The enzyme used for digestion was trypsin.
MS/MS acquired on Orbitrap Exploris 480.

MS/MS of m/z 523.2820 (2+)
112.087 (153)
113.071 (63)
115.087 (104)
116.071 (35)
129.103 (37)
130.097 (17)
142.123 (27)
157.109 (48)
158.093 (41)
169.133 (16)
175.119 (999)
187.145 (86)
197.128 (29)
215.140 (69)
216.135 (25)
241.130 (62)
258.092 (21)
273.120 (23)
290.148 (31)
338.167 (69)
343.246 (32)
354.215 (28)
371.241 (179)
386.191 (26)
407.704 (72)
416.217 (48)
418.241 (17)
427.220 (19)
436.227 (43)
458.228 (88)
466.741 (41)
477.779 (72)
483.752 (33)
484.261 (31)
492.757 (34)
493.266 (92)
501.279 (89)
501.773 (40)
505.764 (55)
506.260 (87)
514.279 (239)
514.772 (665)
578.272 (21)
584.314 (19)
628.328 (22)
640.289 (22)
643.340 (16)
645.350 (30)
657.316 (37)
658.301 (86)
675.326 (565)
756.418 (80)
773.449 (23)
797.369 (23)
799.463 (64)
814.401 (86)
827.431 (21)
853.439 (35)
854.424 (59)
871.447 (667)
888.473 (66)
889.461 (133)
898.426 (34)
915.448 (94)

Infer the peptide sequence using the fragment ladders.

Charge 2+ and m/z 523.2820 put the neutral mass of the precursor at 1044.549 Da.

Here is the y series, read from the C-terminus and starting from water plus a proton (19.018):
y1 175.119: +156.101 = R
y2 290.148: +115.029 = D
y3 418.241: +128.093 = K
y4 578.272: +160.031 = C(+57.02)
y5 675.326: +97.054 = P
Beyond the last y ion, up to the whole peptide (MH+): 370.23 = an unresolved gap

The b ladder begins at 1.007 (a proton) and is read from the N-terminus:
b2 215.140: +214.133 = perhaps L/I + T (order unknown)
b3 371.241: +156.101 = R
b5 628.328: +257.087 = perhaps C(+57.02) + P, or E + Q (order unknown)
b6 756.418: +128.090 = K
b7 871.447: +115.029 = D
Taking water and the last b ion from MH+ leaves 156.10 = R

These singly charged ions give only part of the sequence: <214.133>RPC(+57.02)KDR.

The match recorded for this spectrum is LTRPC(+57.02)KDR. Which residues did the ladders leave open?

The gap of 214.133 is LT, calculated 214.132.
Whole peptide: calculated 1044.550 Da, measured 1044.549.

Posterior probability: 99%
Annotation:
immonium R-NH3 112.087
y1-H2O 157.109
y1-NH3 158.093
y1 175.119
a2 187.145
b2-H2O 197.128
b2 215.140
int(PC(+57.02)) 258.092
y2-NH3 273.120
y2 290.148
y5^2 338.167
a3 343.246
b3-NH3 354.215
b3 371.241
y6-NH3^2 407.704
y6^2 416.217
y3 418.241
b7-H2O^2 427.220
b7^2 436.227
y7-NH3^2 458.228
y7^2 466.741
parent-H2O^2 514.279
parent-NH3^2 514.772
y4 578.272
b5 628.328
y5-H2O 657.316
y5-NH3 658.301
y5 675.326
b6 756.418
y6-NH3 814.401
b7-H2O 853.439
b7-NH3 854.424
b7 871.447
y7-NH3 915.448